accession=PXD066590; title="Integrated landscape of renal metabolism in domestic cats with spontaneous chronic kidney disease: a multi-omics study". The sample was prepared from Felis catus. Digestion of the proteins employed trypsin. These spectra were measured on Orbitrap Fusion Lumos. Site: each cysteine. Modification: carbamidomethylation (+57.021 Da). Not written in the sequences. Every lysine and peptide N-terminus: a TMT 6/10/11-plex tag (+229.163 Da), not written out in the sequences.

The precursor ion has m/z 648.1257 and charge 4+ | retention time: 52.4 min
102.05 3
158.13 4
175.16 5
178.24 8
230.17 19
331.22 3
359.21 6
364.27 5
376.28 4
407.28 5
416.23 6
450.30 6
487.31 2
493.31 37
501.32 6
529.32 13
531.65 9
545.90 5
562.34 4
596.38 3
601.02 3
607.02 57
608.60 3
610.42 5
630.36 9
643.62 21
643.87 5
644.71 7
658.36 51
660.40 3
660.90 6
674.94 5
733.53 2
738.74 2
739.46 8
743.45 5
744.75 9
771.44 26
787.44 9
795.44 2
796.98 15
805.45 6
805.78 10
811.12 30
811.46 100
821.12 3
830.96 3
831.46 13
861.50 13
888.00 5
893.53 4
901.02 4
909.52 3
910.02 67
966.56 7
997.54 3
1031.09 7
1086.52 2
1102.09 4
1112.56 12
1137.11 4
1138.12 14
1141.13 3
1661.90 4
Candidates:
1. EGLELPEDEEEKKK 0.99
Matched intensity: 64%; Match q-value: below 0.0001; Measured neutral mass: 2588.474 Da
Assignments:
imm(E) 102.05
intact tag 230.17
a1 331.22
b1 359.21
y3+++ 364.27
y1 376.28
y4+++ 407.28
b2 416.23
y5+++ 450.30
int(EK) 487.31
y6+++ 493.31
a3 501.32
b3 529.32
y7+++ 531.65
y3++ 545.90
y9+++ 607.02
y4++ 610.42
a4 630.36
precursor-H2O++++ 643.62
precursor-NH3++++ 643.87
y10+++ 644.71
b4 658.36
y5++ 674.94
y2 733.53
b13+++ 738.74
y6++ 739.46
a5 743.45
b5 771.44
y7++ 796.98
y8++ 861.50
y9-H2O++ 901.02
y9++ 910.02
y10++ 966.56
b7 997.54
y11++ 1031.09
b8 1112.56